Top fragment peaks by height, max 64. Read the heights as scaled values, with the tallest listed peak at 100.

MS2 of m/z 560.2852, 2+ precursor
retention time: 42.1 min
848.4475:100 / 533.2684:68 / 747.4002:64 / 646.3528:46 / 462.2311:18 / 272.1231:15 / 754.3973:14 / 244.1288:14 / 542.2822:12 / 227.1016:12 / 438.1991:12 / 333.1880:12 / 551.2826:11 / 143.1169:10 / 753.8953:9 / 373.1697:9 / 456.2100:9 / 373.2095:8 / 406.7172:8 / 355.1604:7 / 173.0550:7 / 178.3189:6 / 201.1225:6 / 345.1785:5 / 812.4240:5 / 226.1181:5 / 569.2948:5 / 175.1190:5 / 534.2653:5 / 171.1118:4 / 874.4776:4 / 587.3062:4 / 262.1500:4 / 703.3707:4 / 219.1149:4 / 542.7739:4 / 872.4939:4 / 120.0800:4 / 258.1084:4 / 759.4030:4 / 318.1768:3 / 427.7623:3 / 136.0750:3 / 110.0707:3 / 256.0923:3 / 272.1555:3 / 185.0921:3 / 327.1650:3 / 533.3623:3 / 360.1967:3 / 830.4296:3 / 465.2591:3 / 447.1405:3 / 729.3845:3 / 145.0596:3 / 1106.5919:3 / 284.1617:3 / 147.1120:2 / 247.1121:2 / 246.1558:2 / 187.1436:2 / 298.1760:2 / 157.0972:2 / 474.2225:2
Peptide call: N(deam)GVTTLAEASR - firm
Modifications: deamidation on N1 | Monoisotopic mass: 1118.5568 Da | Backbone bonds with an ion: 9 of 10 | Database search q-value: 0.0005 | Neutral mass: 1118.556 Da
Fragment ions: 175.1190 y1; 262.1500 y2; 333.1880 y3; 462.2311 y4; 533.2684 y5; 646.3528 y6; 747.4002 y7; 848.4475 y8; 173.0550 b2; 272.1231 b3; 373.1697 b4; 474.2225 b5; 587.3062 b6; 729.3845 y7-H2O; 830.4296 y8-H2O; 465.2591 y9-H2O²⁺; 355.1604 b4-H2O; 456.2100 b5-H2O; 569.2948 b6-H2O; 145.0596 a2; 244.1288 a3; 345.1785 a4; 551.2826 precursor-H2O²⁺; 157.0972 internal-GV; 201.1225 internal-VT

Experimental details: The study's record names Yarrowia lipolytica and Rhodotorula toruloides. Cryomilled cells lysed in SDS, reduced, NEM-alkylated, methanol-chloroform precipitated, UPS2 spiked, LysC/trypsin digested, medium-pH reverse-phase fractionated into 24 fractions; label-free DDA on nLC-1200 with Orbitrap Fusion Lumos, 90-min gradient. Sample details: strain: IFO0880; material: cells; method: label-free data-dependent acquisition, Orbitrap Fusion Lumos. The protease here was trypsin. Ions fragmented via HCD.